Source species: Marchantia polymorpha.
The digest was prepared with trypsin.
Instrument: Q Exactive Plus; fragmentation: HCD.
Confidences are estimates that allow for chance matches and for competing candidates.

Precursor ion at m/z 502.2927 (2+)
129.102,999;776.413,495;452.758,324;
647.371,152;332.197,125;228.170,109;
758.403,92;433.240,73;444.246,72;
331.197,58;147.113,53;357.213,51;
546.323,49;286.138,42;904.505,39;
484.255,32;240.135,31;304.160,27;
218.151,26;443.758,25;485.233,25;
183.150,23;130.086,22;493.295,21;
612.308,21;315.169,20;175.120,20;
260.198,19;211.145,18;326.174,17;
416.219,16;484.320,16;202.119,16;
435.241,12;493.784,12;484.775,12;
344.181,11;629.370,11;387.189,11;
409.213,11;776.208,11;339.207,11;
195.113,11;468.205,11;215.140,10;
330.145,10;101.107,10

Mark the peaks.
immonium K (101.107); y1-H2O (129.102); y1-NH3 (130.086); y1 (147.113); b2-NH3 (211.145); int(TL) (215.140); y2 (218.151); b2 (228.170); y3-NH3 (315.169); int(ETL) (344.181); b3 (357.213); y4 (433.240); y8-NH3++ (444.246); y8++ (452.758); prec-NH3++ (493.784); y5 (546.323); y6 (647.371); y7-H2O (758.403); y7 (776.413); y8 (904.505)

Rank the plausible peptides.
VKETLTNAK
Chance of being right: 99%
Not ruled out: none found

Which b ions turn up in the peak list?
b2 and b3.

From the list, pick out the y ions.
y1, y2, y4, y5, y6, y7 and y8.

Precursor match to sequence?
The deviation from the calculated m/z of 502.2928 is -0.1 ppm.

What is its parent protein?
Uncharacterized protein (AXG93_4360s1010, A0A176W2R1), residues 82 to 90; the same sequence is also encoded elsewhere (other genes: 7).